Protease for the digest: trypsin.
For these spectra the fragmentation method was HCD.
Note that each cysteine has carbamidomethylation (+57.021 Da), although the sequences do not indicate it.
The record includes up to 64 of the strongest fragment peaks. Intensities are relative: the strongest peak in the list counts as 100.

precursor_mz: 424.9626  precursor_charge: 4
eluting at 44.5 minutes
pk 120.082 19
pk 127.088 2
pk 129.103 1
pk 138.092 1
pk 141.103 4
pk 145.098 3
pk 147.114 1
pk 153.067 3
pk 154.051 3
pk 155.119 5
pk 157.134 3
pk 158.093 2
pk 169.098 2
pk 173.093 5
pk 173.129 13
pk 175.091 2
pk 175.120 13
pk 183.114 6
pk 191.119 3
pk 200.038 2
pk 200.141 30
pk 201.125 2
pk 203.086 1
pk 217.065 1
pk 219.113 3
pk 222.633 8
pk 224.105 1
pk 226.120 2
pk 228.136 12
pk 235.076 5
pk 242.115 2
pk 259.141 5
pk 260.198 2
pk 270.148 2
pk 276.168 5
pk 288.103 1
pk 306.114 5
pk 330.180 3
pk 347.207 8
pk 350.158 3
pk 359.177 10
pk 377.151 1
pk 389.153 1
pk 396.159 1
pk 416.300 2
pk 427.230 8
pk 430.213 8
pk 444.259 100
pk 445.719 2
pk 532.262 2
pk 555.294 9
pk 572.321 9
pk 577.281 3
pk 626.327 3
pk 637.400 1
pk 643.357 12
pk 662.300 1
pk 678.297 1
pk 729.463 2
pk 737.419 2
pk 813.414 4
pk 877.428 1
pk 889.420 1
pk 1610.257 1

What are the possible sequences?
- NLMAFATASM(+15.99)AQPATR - high, 99%

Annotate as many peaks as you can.
444.259 → y4
200.141 → a2
120.082 → F immonium
175.120 → y1
643.357 → y6
228.136 → b2
359.177 → b3
555.294 → y5-NH3
572.321 → y5
347.207 → y3
222.633 → y4++
430.213 → b4
427.230 → y4-NH3
306.114 → internal ASM(+15.99)
235.076 → internal SM(+15.99)
276.168 → y2
173.093 → internal AT
259.141 → y2-NH3
141.103 → internal PA-CO
145.098 → internal AT-CO
330.180 → y3-NH3
626.327 → y6-NH3
350.158 → internal MAF
219.113 → internal AF
577.281 → b5
191.119 → internal AF-CO
169.098 → internal PA
158.093 → y1-NH3
226.120 → internal QP
270.148 → internal PAT
175.091 → internal MA-CO
203.086 → internal MA
217.065 → internal SM(+15.99)-H2O
288.103 → internal ASM(+15.99)-H2O
889.420 → b9-H2O
877.428 → y8
377.151 → internal ASM(+15.99)A

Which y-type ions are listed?
y1, y2, y3, y4, y5, y6 and y8.